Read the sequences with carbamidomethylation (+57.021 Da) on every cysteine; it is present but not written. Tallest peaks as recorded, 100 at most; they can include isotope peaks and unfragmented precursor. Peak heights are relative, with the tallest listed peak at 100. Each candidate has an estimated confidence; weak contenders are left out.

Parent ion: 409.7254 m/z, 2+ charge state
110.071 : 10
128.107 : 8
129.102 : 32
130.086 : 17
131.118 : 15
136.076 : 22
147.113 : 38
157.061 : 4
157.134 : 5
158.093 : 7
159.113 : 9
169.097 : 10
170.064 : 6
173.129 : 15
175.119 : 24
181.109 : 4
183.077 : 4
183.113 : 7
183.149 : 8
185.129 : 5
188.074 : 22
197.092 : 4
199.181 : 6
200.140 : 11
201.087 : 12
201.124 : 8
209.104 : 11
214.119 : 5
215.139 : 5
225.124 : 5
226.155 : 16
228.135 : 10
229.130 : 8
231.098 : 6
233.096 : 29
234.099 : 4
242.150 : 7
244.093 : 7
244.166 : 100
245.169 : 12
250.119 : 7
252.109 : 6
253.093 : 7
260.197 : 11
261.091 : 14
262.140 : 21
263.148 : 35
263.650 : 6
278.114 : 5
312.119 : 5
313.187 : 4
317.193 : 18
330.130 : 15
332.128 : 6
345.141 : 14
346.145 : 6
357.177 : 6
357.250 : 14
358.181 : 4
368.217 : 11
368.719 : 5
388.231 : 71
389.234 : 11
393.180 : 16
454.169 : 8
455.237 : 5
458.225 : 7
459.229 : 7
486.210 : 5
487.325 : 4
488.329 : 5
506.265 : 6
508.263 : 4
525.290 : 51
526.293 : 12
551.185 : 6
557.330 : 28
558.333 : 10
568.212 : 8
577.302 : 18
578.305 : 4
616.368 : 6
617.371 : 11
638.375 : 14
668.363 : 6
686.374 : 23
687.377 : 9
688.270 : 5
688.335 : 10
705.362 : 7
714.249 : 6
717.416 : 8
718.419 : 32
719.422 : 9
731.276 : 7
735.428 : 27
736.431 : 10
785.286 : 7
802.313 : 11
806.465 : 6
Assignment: LQALMDK
Estimated confidence: 0.90
Mods: none
Formula: C35H63N9O11S
Backbone bonds with an ion: 6 of 6
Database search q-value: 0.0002
Neutral mass: 817.436 Da
Order not shown by the fragments: none
Interpreted peaks:
147.113  y1
129.102  y1-H2O
262.140  y2
577.302  y5
130.086  y1-NH3
393.180  y3
688.335  y6-NH3
242.150  b2
705.362  y6
506.265  y4
225.124  b2-NH3
313.187  b3
578.305  y5 M+1

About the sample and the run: Species in the dataset: Sulfurospirillum multivorans and Sulfurospirillum cavolei NBRC 109482. The sample: material: cells; extract: crude extract, short SDS gel cleanup. Protease: trypsin. Mass spectrometer Orbitrap Fusion, fragmentation HCD.